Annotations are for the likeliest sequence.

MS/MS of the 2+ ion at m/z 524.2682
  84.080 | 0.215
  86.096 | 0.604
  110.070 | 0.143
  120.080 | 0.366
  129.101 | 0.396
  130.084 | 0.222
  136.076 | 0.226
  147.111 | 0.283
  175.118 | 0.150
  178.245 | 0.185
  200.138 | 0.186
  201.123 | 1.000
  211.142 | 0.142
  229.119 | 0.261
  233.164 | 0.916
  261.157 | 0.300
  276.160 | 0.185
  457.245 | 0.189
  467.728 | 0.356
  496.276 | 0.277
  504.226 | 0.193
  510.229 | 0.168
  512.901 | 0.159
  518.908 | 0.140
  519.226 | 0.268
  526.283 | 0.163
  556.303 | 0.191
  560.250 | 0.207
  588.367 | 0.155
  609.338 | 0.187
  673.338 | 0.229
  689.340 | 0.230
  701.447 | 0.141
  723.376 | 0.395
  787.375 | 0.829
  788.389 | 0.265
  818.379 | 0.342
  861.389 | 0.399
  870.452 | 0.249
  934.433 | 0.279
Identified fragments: 233.164: a2, 787.375: y6, 86.096: imm. L/I, 129.101: y1-H2O, 723.376: y6-CH4SO, 120.080: imm. F, 467.728: y7 2+, 261.157: b2, 147.111: y1, 934.433: y7, 673.338: y5, 130.084: y1-NH3, 84.080: imm. K-NH3, 560.250: y4, 609.338: y5-CH4SO, 276.160: y2, 110.070: imm. H
Top hit: LFNIM(ox)HEK
Reliability: very strong
PTMs: oxidation on M5
Mass error: -0.1 ppm
Matched intensity: 52%
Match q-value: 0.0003
Residues whose order the peaks leave open: M5-H6

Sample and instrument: Recorded for this sample: organism: Saccharomyces cerevisiae. For digestion, trypsin was used. Fragmentation type: HCD.